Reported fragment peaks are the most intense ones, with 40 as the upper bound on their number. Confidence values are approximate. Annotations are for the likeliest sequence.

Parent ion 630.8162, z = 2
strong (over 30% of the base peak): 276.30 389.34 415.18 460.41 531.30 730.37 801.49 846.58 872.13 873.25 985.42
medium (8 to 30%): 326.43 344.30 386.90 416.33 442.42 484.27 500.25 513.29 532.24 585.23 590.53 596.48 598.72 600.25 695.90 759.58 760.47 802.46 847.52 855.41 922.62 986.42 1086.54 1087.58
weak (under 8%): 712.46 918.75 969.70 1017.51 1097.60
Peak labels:
* 276.30 = y2
* 389.34 = y3
* 460.41 = y4
* 531.30 = y5
* 759.58 = y7
* 846.58 = y8
* 344.30 = b3
* 415.18 = b4
* 730.37 = b7
* 801.49 = b8
* 985.42 = b10
* 1086.54 = b11
* 442.42 = y4-H2O
* 484.27 = b5-H2O
* 712.46 = b7-H2O
* 416.33 = b4 iso1
* 532.24 = y5 iso1
* 760.47 = y7 iso1
* 802.46 = b8 iso1
* 847.52 = y8 iso1
* 986.42 = b10 iso1
Ranking:
* C(+39.99)SLASEVAALTR [likely, 70%]
* other [long shot, 30%]
Precursor neutral mass: 1259.618 Da

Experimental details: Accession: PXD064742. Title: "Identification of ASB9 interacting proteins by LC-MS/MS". Organism of origin: Mus musculus. The sample: material: testis lysate; treatment: immunoprecipitation with anti-ASB9 antibody; extract: ASB9 immunoprecipitate, in-gel digest. Proteolysis was carried out with trypsin. Instrument for these spectra: LTQ Orbitrap Velos. Low-resolution MS/MS; allow 0.5 m/z on fragment masses.